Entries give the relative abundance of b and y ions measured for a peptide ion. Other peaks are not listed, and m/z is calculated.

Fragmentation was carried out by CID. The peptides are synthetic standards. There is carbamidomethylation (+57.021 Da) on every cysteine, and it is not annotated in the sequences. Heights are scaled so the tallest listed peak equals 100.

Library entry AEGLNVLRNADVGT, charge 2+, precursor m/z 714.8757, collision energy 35
201.09 1 b(2)
258.11 6 b(3)
276.16 2 y(3)
371.19 1 b(4)
391.18 2 y(4)
423.23 1 y(8)^2+
427.25 1 b(8)^2+
462.22 1 y(5)
472.76 1 y(9)^2+
484.27 1 b(9)^2+
485.24 1 b(5)
519.79 2 b(10)^2+
576.26 4 y(6)
577.30 54 b(11)^2+
584.30 5 b(6)
586.33 1 y(11)^2+
614.84 2 y(12)^2+
626.84 100 b(12)^2+
655.35 39 b(13)^2+
679.36 1 y(13)^2+
697.39 15 b(7)
732.36 7 y(7)
845.45 8 y(8)
853.49 7 b(8)
944.52 3 y(9)
967.53 3 b(9)
1038.57 11 b(10)
1058.56 4 y(10)
1153.60 24 b(11)
1171.64 1 y(11)
1228.66 1 y(12)
1252.66 8 b(12)
1309.69 1 b(13)

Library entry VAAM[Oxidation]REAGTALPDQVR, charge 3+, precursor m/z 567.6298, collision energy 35
171.11 1 b(2)
175.12 1 y(1)
242.15 1 b(3)
259.14 1 y(4)^2+
273.15 1 b(5)^2+
274.19 1 y(2)
307.67 27 y(5)^2+
337.67 1 b(6)^2+
364.21 7 y(6)^2+
373.19 1 b(7)^2+
389.19 1 b(4)
399.73 1 y(7)^2+
401.70 1 b(8)^2+
402.25 3 y(3)
450.25 1 y(8)^2+
452.22 5 b(9)^2+
478.76 25 y(9)^2+
487.74 22 b(10)^2+
514.28 1 y(10)^2+
517.27 4 y(4)
544.28 75 b(11)^2+
545.29 10 b(5)
592.81 1 b(12)^2+
614.33 100 y(5)
650.32 1 b(13)^2+
656.85 1 y(12)^2+
674.33 1 b(6)
714.35 1 b(14)^2+
727.41 13 y(6)
730.37 1 y(13)^2+
745.37 2 b(7)
763.89 2 b(15)^2+
765.89 7 y(14)^2+
798.45 4 y(7)
801.41 1 y(15)^2+
802.39 1 b(8)
899.49 1 y(8)
903.44 1 b(9)
956.52 1 y(9)
974.47 6 b(10)
1027.55 1 y(10)
1087.56 5 b(11)

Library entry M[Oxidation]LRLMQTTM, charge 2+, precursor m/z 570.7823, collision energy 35
251.11 14 y(2)
261.13 7 b(2)
331.18 3 b(5)^2+
352.15 5 y(3)
395.21 3 b(6)^2+
417.23 3 b(3)
445.73 13 b(7)^2+
480.21 10 y(4)
496.26 100 b(8)^2+
497.26 18 y(8)^2+
530.31 33 b(4)
611.25 2 y(5)
661.35 8 b(5)
724.34 1 y(6)
789.41 14 b(6)
880.44 4 y(7)
890.46 21 b(7)
991.51 13 b(8)
993.52 9 y(8)

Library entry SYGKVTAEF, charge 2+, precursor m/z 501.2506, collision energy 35
166.09 24 y(1)
251.10 26 b(2)
268.15 1 b(5)^2+
295.13 4 y(2)
308.12 2 b(3)
354.19 1 b(7)^2+
366.17 6 y(3)
376.20 1 y(7)^2+
418.71 17 b(8)^2+
436.22 6 b(4)
457.73 4 y(8)^2+
467.21 5 y(4)
535.29 6 b(5)
566.28 5 y(5)
636.34 15 b(6)
694.38 2 y(6)
707.37 16 b(7)
751.40 100 y(7)
836.41 71 b(8)
914.46 1 y(8)

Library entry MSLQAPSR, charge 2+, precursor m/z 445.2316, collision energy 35
175.12 2 y(1)
219.08 21 b(2)
262.15 2 y(2)
279.65 1 y(5)^2+
332.16 15 b(3)
336.20 49 y(6)^2+
359.20 69 y(3)
379.71 5 y(7)^2+
430.24 100 y(4)
460.22 32 b(4)
531.26 29 b(5)
558.30 76 y(5)
628.31 1 b(6)
671.38 55 y(6)
715.34 2 b(7)
758.42 36 y(7)

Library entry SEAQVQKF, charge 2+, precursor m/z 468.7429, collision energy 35
166.09 32 y(1)
217.08 60 b(2)
261.16 1 y(4)^2+
288.12 17 b(3)
294.18 62 y(2)
325.19 1 y(5)^2+
360.71 11 y(6)^2+
386.20 18 b(7)^2+
416.18 28 b(4)
422.24 34 y(3)
425.23 2 y(7)^2+
515.25 37 b(5)
521.31 38 y(4)
643.30 58 b(6)
649.37 24 y(5)
720.40 100 y(6)
771.40 52 b(7)
849.45 1 y(7)

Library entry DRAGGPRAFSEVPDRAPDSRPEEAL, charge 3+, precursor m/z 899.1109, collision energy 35
272.14 1 b(2)
343.17 1 b(3)
391.21 1 b(8)^2+
400.19 1 b(4)
401.21 1 y(7)^2+
457.22 1 b(5)
458.72 1 y(8)^2+
464.74 2 b(9)^2+
507.25 1 y(9)^2+
508.26 2 b(10)^2+
554.27 1 b(6)
558.28 4 y(5)
572.78 3 b(11)^2+
620.82 23 y(11)^2+
622.31 3 b(12)^2+
670.84 8 b(13)^2+
678.33 3 y(12)^2+
710.37 4 b(7)
714.38 2 y(6)
726.86 5 y(13)^2+
728.35 30 b(14)^2+
776.39 38 y(14)^2+
781.41 2 b(8)
801.41 100 y(7)
840.91 19 y(15)^2+
841.92 14 b(16)^2+
890.45 24 b(17)^2+
916.44 1 y(8)
928.47 1 b(9)
947.96 52 b(18)^2+
957.96 2 y(17)^2+
991.48 2 b(19)^2+
993.48 5 y(18)^2+
1013.49 4 y(9)
1015.51 2 b(10)
1069.53 7 b(20)^2+
1071.53 1 y(19)^2+
1084.53 5 y(10)
1144.55 5 b(11)
1182.58 1 b(22)^2+
1212.60 6 y(23)^2+
1240.63 13 y(11)
1243.62 1 b(12)
1247.10 1 b(23)^2+
1282.62 1 b(24)^2+
1340.67 2 b(13)
1355.66 2 y(12)
1455.70 3 b(14)
1551.78 1 y(14)
1680.82 1 y(15)
1767.85 1 y(16)